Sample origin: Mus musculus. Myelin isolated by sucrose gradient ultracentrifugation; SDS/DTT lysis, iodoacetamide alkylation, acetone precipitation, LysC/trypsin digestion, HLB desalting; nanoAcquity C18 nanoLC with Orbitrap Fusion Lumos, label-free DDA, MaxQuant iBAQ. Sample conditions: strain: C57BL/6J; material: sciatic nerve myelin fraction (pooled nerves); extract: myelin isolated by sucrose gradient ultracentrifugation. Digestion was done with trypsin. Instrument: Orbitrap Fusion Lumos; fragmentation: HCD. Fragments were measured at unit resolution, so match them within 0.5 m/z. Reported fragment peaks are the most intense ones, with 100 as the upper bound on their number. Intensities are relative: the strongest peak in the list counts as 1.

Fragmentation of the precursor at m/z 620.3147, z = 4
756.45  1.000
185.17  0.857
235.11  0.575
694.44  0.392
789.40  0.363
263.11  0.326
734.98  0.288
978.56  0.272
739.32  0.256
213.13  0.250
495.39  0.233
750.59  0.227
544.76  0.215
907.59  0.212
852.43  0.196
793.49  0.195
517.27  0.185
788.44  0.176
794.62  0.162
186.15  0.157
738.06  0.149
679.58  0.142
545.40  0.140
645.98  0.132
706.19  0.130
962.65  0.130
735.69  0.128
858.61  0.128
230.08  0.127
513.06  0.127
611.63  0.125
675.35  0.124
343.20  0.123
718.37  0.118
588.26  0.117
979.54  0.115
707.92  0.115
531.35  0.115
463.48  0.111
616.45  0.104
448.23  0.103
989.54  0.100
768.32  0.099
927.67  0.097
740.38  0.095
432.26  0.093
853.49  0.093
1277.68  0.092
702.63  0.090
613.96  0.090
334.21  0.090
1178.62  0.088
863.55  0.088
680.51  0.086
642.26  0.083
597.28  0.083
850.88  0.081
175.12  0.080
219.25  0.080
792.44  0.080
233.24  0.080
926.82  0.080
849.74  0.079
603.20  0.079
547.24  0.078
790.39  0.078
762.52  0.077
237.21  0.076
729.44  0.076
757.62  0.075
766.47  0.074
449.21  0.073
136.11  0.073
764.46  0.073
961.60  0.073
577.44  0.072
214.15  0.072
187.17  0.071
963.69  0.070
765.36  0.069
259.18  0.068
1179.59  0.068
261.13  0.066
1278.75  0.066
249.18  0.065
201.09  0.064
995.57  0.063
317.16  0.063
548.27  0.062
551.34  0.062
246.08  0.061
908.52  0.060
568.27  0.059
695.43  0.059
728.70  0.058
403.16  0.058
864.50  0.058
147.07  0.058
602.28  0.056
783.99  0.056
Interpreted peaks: y1 at 175.12, y6 at 739.32, y7 at 852.43, y8 at 989.54, y8++ at 495.39, y9++ at 544.76, y10++ at 602.28, y11++ at 645.98, y12++ at 702.63, y13++ at 738.06, y15++ at 858.61, y17++ at 962.65, y17+++ at 642.26, y19+++ at 718.37, y20+++ at 756.45, y21+++ at 789.40, b2 at 213.13, b18-H2O++ at 978.56, a2 at 185.17, y6 M+1 at 740.38, y7 M+1 at 853.49
Peptide candidates:
1. LVNDLAHQLAISDVHLSM(ox)ENSR, probability 99%
Modified residues: oxidation on M18
Elemental formula: C104H172N32O36S
Theoretical neutral mass: 2477.2333 Da
Intensity explained: 36%
Observed mass: 2477.230 Da